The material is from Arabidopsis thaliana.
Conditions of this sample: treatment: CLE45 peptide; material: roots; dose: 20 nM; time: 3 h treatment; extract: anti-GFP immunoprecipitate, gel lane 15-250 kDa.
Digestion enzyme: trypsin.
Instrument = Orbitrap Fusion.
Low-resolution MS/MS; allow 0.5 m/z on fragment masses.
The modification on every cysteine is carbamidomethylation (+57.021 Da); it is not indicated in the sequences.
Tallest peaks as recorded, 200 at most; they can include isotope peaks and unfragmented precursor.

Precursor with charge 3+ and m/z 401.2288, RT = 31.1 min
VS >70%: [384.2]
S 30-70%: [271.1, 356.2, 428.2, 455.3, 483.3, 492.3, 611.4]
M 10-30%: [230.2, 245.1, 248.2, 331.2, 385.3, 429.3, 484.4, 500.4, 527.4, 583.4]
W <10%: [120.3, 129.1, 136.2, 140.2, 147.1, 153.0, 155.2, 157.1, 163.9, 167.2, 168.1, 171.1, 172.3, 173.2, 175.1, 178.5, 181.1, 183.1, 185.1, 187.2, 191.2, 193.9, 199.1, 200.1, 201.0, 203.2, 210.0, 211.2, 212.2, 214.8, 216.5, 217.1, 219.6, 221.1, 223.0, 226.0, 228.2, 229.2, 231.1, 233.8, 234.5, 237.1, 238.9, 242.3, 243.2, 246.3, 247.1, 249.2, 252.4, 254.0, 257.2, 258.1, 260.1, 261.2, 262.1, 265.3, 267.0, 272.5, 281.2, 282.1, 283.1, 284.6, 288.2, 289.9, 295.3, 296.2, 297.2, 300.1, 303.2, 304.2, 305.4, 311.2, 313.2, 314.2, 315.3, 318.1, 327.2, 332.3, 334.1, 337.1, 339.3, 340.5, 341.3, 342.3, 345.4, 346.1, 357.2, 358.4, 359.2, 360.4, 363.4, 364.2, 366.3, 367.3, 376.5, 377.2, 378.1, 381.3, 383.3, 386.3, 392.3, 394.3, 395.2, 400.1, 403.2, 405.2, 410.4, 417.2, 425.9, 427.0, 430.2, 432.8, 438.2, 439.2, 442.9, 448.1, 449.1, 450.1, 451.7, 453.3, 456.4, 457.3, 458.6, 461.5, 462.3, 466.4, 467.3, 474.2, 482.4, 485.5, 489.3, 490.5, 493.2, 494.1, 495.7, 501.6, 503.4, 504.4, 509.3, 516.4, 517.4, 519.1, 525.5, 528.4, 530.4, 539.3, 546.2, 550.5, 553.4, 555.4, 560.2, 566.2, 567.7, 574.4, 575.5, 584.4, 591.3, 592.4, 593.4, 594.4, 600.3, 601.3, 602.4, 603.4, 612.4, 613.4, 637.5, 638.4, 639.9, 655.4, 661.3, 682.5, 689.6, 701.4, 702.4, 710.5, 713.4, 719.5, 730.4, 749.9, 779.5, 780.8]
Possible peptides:
* RNIVQVPM[Oxidation]TK (99%)
Modified residues: oxidation on M8
Formula: C51H92N16O15S
Fragment matches:
| m/z | ion |
|---|---|
| 384.2 | b3 |
| 492.3 | y4 |
| 356.2 | a3 or b6^2 |
| 483.3 | b4 |
| 611.4 | b5 |
| 455.3 | a4 |
| 271.1 | b2 |
| 583.4 | a5 |
| 248.2 | y2 |
| 484.4 | b4 isotope |
| 230.2 | y2-H2O |
| 385.3 | b3 isotope |
| 702.4 | y6-NH3 |
| 493.2 | y4 isotope |
| 612.4 | b5 isotope |
| 591.3 | y5 |
| 592.4 | y5 isotope |